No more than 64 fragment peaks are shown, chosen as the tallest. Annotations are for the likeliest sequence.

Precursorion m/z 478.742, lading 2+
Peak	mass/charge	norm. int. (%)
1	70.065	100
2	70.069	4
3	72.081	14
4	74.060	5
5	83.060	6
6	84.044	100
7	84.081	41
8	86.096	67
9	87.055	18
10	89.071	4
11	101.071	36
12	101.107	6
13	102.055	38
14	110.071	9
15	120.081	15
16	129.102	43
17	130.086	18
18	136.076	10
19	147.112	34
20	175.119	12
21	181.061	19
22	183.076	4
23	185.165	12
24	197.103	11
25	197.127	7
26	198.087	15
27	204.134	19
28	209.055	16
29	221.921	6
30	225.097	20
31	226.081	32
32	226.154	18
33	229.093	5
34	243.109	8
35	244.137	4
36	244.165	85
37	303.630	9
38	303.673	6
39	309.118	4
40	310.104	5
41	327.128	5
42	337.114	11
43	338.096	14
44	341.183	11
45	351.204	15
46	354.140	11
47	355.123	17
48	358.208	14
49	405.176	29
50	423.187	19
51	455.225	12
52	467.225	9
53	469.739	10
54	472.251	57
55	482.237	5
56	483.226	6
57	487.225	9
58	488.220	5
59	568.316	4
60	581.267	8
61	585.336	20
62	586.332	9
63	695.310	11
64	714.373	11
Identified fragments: 70.065 immonium P, 84.044 immonium E-H2O, 244.165 y2, 86.096 immonium L/I, 472.251 y4, 129.102 y1-H2O, 84.081 immonium K-NH3, 102.055 immonium E, 101.071 a1, 147.112 y1, 226.081 b2-NH3, 585.336 y5, 225.097 b2-H2O, 130.086 y1-NH3, 87.055 immonium N, 226.154 y2-H2O, 355.123 b3-NH3, 358.208 y3, 455.225 y4-NH3, 354.140 b3-H2O, 695.310 b6-H2O, 714.373 y6, 341.183 y3-NH3, 469.739 precursor-H2O^2, 467.225 b4-H2O, 581.267 b5-H2O, 243.109 b2, 101.107 immonium K, 229.093 internal-NN
Assignment: QNEINNPK
Probability correct: 99%
Elemental formula: C39H65N13O15; Theoretical neutral mass: 955.4723 Da; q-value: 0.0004; Source protein: Splicing factor 3A subunit 1 (SF3A1, Q15459); Residues: 73-80; Protein's organism: Homo sapiens; Stretches of unproven order: Q1-N2

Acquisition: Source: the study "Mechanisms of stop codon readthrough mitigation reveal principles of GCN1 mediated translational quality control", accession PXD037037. Species in the dataset: Caenorhabditis elegans and Homo sapiens. Enzyme: trypsin. These are HCD spectra acquired on Q Exactive HF.